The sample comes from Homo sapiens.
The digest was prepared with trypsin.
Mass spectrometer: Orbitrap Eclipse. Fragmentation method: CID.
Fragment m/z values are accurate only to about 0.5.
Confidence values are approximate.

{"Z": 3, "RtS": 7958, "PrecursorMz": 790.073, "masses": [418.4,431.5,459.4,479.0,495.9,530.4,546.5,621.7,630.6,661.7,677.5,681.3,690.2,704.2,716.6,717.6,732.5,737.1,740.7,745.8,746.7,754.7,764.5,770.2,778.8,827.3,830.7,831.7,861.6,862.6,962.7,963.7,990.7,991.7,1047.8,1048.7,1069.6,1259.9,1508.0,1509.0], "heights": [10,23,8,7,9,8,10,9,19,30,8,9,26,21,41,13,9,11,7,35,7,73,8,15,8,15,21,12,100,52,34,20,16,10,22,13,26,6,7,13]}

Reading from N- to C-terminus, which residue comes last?
Arginine, R.

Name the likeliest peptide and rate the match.
  (tmtpro)-LQGINC(cam)GPDFTPSFANLGR 0.99

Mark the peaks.
861.6 (y8+); 754.7 (b11++); 862.6 (y8+ 13C); 716.6 (b4+); 745.8 (b11-H2O++); 962.7 (y9+); 661.7 (y12++); 690.2 (y13++); 431.5 (y8++); 1047.8 (b7+); 704.2 (b10++); 830.7 (b5+); 963.7 (y9+ 13C); 630.6 (b9++); 990.7 (b6+); 770.2 (y14++); 827.3 (y15++); 1048.7 (b7+ 13C); 717.6 (b4+ 13C); 831.7 (b5+ 13C); 991.7 (b6+ 13C); 418.4 (b1+); 546.5 (b2+); 621.7 (b9-H2O++); 495.9 (b6++); 530.4 (y5+); 459.4 (y4+); 764.5 (y7+); 677.5 (y6+); 1508.0 (b11+); 1259.9 (b9+)

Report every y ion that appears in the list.
y4, y5, y6, y7, y8, y9, y12, y13, y14 and y15.

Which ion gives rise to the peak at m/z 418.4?
Peak m/z 418.4 -> b1+: the first residue (L), charge 1+.

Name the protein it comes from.
Eukaryotic translation initiation factor 4 gamma 1 (EIF4G1, Q04637), residues 657 to 675.